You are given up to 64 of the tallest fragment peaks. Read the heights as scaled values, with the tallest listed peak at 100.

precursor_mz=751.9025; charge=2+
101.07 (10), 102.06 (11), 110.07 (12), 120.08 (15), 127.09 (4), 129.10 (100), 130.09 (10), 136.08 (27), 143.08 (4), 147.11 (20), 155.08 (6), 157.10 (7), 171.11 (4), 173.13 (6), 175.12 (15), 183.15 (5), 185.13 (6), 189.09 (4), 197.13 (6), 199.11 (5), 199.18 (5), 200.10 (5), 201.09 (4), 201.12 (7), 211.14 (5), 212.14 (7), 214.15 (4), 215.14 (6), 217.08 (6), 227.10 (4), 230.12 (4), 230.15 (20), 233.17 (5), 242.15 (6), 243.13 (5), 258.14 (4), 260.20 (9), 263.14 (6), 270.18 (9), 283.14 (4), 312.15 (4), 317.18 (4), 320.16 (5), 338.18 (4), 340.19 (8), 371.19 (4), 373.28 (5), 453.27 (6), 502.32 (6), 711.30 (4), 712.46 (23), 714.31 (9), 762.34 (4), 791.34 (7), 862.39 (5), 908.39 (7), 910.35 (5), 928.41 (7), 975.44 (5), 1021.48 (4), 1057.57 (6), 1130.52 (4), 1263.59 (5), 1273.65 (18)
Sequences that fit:
  TKSETEDPIELLK 99%
Elemental formula: C65H111N15O25 | Theoretical neutral mass: 1501.7876 Da | Precursor mass error: +1.9 ppm | Bonds covered: 8 of 12 | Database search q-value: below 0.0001 | Neutral mass: 1501.790 Da
Fragment annotation:
| m/z | ion |
|---|---|
| 147.11 | y(1) |
| 260.20 | y(2) |
| 373.28 | y(3) |
| 502.32 | y(4) |
| 712.46 | y(6) |
| 1057.57 | y(9) |
| 1273.65 | y(11) |
| 230.15 | b(2) |
| 317.18 | b(3) |
| 791.34 | b(7) |
| 1130.52 | b(10) |
| 129.10 | y(1)-H2O |
| 130.09 | y(1)-NH3 |
| 212.14 | b(2)-H2O |
| 340.19 | int. PIE |
| 453.27 | int. PIEL |
| 102.06 | imm E |

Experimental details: Material from Drosophila melanogaster was analysed. Peptides were produced with trypsin as the protease. Tandem mass spectra were obtained on Q Exactive by means of HCD fragmentation.